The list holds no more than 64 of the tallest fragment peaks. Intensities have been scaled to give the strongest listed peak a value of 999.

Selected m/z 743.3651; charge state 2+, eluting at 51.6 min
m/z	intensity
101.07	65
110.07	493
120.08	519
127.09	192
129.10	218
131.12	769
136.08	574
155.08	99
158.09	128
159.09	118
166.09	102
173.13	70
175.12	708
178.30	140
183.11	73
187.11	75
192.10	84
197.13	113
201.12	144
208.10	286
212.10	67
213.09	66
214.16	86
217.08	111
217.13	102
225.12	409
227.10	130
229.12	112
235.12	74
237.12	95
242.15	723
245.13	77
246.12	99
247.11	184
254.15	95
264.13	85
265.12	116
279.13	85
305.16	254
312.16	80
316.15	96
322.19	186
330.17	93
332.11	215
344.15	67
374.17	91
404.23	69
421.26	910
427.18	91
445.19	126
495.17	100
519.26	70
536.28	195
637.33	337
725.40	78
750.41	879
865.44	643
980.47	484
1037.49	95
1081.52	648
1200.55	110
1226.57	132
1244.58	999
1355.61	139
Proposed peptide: LQYTDDLTDVFR (confidence 99%)
Calculated mass: 1484.7147 Da | Mass error: +0.6 ppm | Explained intensity: 72% | Bonds covered: 10 of 11 | Neutral mass: 1484.716 Da | Order not shown by the fragments: L1-Q2
Assigned peaks:
101.07	65	imm(Q)
110.07	493	none
120.08	519	imm(F)
127.09	192	none
129.10	218	none
131.12	769	none
136.08	574	imm(Y)
155.08	99	none
158.09	128	y1-NH3
159.09	118	none
166.09	102	none
173.13	70	none
175.12	708	y1
178.30	140	none
183.11	73	none
187.11	75	none
192.10	84	none
197.13	113	none
201.12	144	internal DL-CO
208.10	286	none
212.10	67	none
213.09	66	none
214.16	86	a2
217.08	111	internal TD
217.13	102	none
225.12	409	b2-NH3
227.10	130	none
229.12	112	internal DL
235.12	74	none
237.12	95	internal YT-CO
242.15	723	b2
245.13	77	none
246.12	99	none
247.11	184	internal YT-H2O
254.15	95	none
264.13	85	none
265.12	116	internal YT
279.13	85	none
305.16	254	y2-NH3
312.16	80	internal DLT-H2O
316.15	96	internal TDV
322.19	186	y2
330.17	93	internal DLT
332.11	215	internal TDD
344.15	67	internal DDL
374.17	91	none
404.23	69	y3-NH3
421.26	910	y3
427.18	91	none
445.19	126	internal TDDL
495.17	100	internal YTDD
519.26	70	y4-NH3
536.28	195	y4
637.33	337	y5
725.40	78	none
750.41	879	y6
865.44	643	y7
980.47	484	y8
1037.49	95	none
1081.52	648	y9
1200.55	110	none
1226.57	132	y10-H2O
1244.58	999	y10
1355.61	139	y11-NH3

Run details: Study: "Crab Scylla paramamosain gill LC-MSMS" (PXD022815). The specimen is from Scylla paramamosain. Protein cleavage by trypsin. Run on Orbitrap Fusion Lumos, fragmented with HCD.